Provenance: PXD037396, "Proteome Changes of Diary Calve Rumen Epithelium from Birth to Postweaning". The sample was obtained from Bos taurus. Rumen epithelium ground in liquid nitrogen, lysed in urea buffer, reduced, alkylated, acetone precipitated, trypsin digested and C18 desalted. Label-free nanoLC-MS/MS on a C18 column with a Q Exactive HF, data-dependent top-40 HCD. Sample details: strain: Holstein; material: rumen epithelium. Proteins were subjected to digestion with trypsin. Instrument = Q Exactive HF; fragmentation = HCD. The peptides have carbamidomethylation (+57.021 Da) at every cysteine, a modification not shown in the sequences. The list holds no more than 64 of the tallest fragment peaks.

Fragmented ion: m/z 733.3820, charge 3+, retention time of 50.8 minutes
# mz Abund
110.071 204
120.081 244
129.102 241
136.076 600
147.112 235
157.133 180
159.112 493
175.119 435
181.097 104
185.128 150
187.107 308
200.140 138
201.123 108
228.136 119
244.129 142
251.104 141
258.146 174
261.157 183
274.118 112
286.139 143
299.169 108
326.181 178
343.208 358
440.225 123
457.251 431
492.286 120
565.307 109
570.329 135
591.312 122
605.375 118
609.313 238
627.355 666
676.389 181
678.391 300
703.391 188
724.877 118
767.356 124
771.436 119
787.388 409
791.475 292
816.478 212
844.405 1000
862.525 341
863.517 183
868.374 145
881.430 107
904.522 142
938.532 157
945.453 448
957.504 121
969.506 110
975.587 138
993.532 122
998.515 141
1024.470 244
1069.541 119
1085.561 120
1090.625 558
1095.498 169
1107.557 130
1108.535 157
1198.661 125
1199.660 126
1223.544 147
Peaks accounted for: y1 +R (175.119), y3 +PA (343.208), y4 +N (457.251), y5 +I (570.329), y6 +G (627.355), y7 +C (787.388), y8 +G (844.405), y9 +T (945.453), y11 +DY (1223.544), b2 +SV (187.107), b3 +A (258.146), b6 +LGH (565.307), b7 +L (678.391), b8 +L (791.475), b10 +AI (975.587), b11 +D (1090.625), y3-NH3 (326.181), y4-NH3 (440.225), a2 (159.112), internal AL-CO (157.133), internal AL (185.128), H immonium (110.071), Y immonium (136.076)
Peptide candidates:
* SVALGHLLAIDYTGCGINPAR [99%]
Molecular formula: C96H156N28O29S | Calculated mass: 2197.1314 Da | Precursor error: -3.3 ppm | Matched intensity: 55% | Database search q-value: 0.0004 | Measured neutral mass: 2197.124 Da | Peptide ends: one end was not made by the enzyme